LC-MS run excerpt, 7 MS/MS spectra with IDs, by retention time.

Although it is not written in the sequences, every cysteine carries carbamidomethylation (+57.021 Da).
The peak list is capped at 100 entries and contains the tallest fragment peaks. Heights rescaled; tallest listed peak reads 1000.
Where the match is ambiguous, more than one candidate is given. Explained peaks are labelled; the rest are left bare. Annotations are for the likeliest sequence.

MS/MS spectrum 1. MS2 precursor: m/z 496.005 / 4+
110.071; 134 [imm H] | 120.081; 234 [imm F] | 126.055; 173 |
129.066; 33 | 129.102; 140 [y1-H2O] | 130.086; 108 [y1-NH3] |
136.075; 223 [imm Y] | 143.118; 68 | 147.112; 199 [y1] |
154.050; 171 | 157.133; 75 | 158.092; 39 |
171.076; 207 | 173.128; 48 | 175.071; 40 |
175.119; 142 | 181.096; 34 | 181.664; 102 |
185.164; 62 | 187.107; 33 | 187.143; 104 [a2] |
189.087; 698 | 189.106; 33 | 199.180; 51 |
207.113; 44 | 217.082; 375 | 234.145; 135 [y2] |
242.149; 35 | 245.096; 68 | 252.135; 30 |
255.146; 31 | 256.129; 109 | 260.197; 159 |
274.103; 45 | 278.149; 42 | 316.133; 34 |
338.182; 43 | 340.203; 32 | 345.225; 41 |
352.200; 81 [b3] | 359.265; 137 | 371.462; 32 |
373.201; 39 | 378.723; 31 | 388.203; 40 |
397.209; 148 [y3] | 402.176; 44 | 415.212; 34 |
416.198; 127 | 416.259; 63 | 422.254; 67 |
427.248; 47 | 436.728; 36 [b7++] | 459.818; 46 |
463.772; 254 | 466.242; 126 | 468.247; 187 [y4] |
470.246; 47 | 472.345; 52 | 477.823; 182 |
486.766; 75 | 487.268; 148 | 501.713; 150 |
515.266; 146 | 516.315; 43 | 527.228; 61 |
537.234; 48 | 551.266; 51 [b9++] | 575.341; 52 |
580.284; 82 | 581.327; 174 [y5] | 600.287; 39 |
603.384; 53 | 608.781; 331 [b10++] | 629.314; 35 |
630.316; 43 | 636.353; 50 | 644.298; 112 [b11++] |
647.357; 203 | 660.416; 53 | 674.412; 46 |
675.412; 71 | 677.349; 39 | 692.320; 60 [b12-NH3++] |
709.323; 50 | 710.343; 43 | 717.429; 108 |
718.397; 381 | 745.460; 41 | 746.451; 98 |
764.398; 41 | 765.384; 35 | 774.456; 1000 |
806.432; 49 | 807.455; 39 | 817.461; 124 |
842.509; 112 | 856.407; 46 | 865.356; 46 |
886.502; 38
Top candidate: TIHFHHVDNDALLAYSK
Est. probability: 99%
Chemical formula: C90H133N25O26 | Calculated mass: 1979.9854 Da | Explained intensity: 23% | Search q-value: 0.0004 | Residues the ladder does not order: T1-H3, F4-V7, D8-N9
Looks chimeric with: SSVAMELVR/2 at m/z 496.27, with 175.07 b2 | 175.12 y1 | 516.32 y4 | 647.36 y5 | 718.40 y6 | 817.46 y7

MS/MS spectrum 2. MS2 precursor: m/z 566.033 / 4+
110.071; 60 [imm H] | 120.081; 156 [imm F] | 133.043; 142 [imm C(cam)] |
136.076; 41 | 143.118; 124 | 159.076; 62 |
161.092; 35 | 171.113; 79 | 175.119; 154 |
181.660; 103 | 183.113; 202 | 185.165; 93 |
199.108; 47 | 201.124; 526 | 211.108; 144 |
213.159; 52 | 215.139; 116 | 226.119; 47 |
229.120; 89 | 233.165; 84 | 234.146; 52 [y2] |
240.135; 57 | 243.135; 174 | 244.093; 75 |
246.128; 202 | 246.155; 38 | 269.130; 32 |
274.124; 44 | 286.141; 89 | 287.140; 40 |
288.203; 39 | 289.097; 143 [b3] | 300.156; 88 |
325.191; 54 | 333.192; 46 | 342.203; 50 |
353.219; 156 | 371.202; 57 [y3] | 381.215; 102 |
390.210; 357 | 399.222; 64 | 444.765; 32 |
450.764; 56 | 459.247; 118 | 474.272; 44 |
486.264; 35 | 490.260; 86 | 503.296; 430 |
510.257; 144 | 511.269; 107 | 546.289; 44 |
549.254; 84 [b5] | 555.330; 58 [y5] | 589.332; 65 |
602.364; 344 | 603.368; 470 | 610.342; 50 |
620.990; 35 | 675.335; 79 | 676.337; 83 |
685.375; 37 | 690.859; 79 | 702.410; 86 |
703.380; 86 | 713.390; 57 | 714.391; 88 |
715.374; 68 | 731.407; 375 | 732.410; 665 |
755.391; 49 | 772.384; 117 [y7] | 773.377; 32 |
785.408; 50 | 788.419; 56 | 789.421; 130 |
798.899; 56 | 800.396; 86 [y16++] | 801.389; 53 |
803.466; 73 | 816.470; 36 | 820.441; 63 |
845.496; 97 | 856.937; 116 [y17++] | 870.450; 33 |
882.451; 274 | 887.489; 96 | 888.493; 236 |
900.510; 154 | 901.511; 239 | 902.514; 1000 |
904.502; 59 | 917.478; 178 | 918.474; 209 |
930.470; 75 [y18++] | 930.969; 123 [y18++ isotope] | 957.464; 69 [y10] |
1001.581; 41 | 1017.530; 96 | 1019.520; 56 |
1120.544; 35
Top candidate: GACIFLNRPGFAGGAGCALHSK
Est. probability: 90%
Chemical formula: C98H153N31O27S2 | Calculated mass: 2260.0994 Da | Explained intensity: 11% | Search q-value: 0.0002 | Residues the ladder does not order: G1-C3, N7-A12, G13-A15, G16-C17, A18-L19, S21-K22
Looks chimeric with: EVGLEVLGSAR/2 at m/z 565.31, with 175.12 y1 | 229.12 b2 | 246.16 y2 | 286.14 b3 | 333.19 y3 | 390.21 y4 | 399.22 b4 | 503.30 y5 | 602.36 y6 | 731.41 y7 | 901.51 y9

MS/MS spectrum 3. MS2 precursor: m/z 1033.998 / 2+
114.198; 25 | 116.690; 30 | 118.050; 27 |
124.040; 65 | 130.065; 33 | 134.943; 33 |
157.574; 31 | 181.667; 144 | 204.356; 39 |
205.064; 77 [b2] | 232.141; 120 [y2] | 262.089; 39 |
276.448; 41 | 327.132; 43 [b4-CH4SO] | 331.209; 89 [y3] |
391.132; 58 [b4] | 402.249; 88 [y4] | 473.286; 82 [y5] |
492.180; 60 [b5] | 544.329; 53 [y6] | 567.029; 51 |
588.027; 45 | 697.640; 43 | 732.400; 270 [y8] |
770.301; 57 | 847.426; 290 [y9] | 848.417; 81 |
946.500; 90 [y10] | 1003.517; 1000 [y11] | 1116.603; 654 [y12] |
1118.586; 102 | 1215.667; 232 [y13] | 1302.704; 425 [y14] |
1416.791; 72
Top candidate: GM(+15.99)ADTCLSVIGVDSTAAAVGR
Est. probability: 99%
Chemical formula: C83H143N25O32S2 | Calculated mass: 2065.9772 Da | Explained intensity: 79% | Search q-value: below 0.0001 | Residues the ladder does not order: G1-M2, A3-D4, C6-L7, S14-T15, G20-R21

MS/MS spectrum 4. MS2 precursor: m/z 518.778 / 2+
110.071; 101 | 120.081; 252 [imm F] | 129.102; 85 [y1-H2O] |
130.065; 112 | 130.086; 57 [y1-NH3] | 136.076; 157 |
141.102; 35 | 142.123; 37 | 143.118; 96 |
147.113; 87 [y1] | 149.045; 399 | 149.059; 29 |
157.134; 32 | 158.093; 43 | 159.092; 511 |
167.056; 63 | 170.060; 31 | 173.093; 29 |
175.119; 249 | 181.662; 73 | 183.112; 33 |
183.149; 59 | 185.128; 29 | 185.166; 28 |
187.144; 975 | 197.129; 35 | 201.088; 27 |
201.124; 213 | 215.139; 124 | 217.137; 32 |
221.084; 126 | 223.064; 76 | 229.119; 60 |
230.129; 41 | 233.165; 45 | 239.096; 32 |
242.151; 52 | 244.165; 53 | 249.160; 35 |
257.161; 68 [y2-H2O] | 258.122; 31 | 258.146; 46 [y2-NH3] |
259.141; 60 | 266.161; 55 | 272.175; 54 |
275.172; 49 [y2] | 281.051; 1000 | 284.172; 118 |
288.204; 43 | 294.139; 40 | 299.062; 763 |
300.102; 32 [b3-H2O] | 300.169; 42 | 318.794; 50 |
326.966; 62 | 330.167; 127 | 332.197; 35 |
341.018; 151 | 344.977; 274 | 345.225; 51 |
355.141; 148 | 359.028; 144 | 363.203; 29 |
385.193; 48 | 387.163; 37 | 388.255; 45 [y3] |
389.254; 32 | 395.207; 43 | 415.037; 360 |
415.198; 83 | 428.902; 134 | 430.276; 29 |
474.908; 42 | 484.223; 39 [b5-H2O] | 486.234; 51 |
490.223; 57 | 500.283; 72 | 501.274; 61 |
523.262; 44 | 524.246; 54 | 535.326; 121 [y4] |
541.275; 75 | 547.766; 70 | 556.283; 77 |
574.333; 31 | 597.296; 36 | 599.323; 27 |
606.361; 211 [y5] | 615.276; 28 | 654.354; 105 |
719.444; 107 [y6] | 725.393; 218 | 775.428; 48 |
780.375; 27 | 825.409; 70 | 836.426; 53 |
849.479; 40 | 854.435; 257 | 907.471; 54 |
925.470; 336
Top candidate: EGMLAFLQK
Est. probability: 90%
Chemical formula: C47H77N11O13S | Calculated mass: 1035.5423 Da | Explained intensity: 11% | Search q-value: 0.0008 | Residues the ladder does not order: E1-M3
Looks chimeric with: TLDLWAEALQEHK/3 at m/z 518.60, with 215.14 b2 | 284.17 y2 | 330.17 b3 | 541.28 y4 | 654.35 y5 | 725.39 y6 | 854.44 y7 | 925.47 y8

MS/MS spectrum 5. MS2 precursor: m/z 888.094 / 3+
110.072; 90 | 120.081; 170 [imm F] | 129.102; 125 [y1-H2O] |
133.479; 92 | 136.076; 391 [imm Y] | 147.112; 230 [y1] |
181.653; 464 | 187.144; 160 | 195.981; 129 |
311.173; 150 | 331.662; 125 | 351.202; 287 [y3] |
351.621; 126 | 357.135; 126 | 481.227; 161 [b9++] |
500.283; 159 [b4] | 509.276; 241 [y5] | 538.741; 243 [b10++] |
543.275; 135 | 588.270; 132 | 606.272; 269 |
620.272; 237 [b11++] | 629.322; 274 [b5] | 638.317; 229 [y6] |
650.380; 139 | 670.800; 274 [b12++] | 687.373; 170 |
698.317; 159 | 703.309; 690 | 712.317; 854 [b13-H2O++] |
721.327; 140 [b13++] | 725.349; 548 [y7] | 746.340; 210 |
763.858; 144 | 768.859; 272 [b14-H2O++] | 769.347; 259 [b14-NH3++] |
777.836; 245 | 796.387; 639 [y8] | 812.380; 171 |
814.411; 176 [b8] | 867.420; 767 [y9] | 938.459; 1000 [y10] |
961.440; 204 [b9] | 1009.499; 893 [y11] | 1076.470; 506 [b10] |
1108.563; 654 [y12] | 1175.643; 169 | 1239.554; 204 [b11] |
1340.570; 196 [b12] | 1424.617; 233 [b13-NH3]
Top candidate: RTLEEGGAM(+15.99)DYTTIVAAAASESAGFK
Est. probability: 99%
Chemical formula: C113H180N30O42S | Calculated mass: 2661.2592 Da | Explained intensity: 72% | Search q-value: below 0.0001 | Residues the ladder does not order: R1-E4, G6-A8, S22-A23, G24-F25

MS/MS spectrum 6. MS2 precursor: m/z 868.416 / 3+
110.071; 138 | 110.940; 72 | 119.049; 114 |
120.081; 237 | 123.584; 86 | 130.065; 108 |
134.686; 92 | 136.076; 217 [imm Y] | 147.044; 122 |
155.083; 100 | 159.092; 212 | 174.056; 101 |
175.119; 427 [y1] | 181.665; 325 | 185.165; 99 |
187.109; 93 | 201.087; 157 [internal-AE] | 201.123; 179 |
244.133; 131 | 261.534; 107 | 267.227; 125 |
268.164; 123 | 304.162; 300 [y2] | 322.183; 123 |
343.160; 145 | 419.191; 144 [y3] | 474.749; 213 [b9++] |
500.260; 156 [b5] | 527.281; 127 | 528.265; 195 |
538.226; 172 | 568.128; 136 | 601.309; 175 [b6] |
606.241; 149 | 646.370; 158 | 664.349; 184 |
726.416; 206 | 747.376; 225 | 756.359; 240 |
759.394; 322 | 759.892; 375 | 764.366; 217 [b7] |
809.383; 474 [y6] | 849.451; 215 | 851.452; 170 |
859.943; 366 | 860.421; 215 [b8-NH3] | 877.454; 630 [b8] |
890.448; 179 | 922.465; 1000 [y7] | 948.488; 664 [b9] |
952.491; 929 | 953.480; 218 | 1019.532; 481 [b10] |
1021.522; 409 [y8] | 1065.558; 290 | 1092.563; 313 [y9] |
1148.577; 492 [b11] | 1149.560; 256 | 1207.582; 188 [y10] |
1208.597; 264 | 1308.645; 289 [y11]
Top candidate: RGSQATYLAAEM(+15.99)TDAVLNYLDER
Est. probability: 99%
Chemical formula: C110H175N31O40S | Calculated mass: 2602.2333 Da | Explained intensity: 47% | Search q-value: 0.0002 | Residues the ladder does not order: R1-A5, N18-L20

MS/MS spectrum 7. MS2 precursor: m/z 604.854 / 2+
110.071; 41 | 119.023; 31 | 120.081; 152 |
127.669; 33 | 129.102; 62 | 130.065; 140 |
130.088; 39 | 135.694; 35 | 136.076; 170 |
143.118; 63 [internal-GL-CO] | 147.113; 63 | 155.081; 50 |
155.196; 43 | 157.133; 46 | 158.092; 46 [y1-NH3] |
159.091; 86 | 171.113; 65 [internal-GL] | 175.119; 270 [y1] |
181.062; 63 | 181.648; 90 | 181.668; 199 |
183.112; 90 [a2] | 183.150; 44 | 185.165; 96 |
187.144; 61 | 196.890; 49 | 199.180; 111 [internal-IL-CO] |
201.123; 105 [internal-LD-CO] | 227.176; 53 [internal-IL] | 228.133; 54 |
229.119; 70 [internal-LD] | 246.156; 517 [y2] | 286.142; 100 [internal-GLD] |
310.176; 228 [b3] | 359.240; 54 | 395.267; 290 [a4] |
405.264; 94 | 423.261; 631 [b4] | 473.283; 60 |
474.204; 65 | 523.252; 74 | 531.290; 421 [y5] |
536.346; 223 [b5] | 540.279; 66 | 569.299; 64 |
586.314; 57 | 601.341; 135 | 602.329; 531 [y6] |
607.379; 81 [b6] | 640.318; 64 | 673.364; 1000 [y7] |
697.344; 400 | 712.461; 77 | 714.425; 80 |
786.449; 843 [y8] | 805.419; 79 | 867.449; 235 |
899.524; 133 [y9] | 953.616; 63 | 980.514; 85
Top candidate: (-17.03)-QVVILAAGLDAR
Est. probability: 99%
Chemical formula: C54H93N15O16 | Calculated mass: 1207.6925 Da | Explained intensity: 63% | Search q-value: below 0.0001 | Residues the ladder does not order: Q1-V3, G8-D10

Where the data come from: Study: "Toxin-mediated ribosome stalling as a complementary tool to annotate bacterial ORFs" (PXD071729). The sample was obtained from Mycobacterium tuberculosis H37Rv. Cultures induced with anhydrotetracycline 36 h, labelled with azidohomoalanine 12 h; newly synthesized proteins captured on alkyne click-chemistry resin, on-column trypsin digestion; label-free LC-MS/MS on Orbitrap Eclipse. Proteins were proteolysed with trypsin. The instrument used was Orbitrap Eclipse.